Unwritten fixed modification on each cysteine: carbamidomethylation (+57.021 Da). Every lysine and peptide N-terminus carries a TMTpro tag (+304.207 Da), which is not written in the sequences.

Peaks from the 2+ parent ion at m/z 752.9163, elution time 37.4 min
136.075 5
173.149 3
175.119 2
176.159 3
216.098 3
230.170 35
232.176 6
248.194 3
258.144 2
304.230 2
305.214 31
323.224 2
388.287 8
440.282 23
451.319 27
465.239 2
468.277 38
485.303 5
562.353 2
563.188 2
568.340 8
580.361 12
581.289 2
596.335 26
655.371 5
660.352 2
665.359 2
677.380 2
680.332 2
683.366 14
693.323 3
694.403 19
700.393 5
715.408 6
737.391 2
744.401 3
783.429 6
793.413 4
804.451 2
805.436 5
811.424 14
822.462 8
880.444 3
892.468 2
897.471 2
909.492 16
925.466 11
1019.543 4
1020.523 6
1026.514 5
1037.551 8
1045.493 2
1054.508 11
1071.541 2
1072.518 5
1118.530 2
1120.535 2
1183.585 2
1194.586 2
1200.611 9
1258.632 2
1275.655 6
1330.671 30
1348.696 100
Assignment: YQSQNEK
Confidence: secure
Modifications: only the fixed ones
Formula: C53[13C]14H107N13[15N]4O21
Precursor mass error: +0.1 ppm
Matched intensity: 55%
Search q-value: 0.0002
Source protein: Torsin-1A-interacting protein 1 (Tor1aip1, Q921T2)
Residues: 391-397
Neutral mass: 1503.818 Da
Annotation:
468.277: b1
305.214: cleaved tag
451.319: y1
596.335: b2
440.282: a1
694.403: y3
909.492: y5
811.424: b4
683.366: b3
580.361: y2
925.466: b5
1054.508: b6
822.462: y4
568.340: a2
1037.551: y6
1020.523: y6-NH3
783.429: a4
136.075: imm(Y)
655.371: a3
805.436: y4-NH3
1026.514: a6
793.413: b4-H2O
1019.543: y6-H2O
216.098: QS internal
744.401: prec-NH3++
897.471: a5
677.380: y3-NH3
665.359: b3-H2O
804.451: y4-H2O
892.468: y5-NH3
562.353: y2-H2O

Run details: Sampled organism(s): Mus musculus. The proteins underwent trypsin digestion. Data acquired on Orbitrap Fusion Lumos.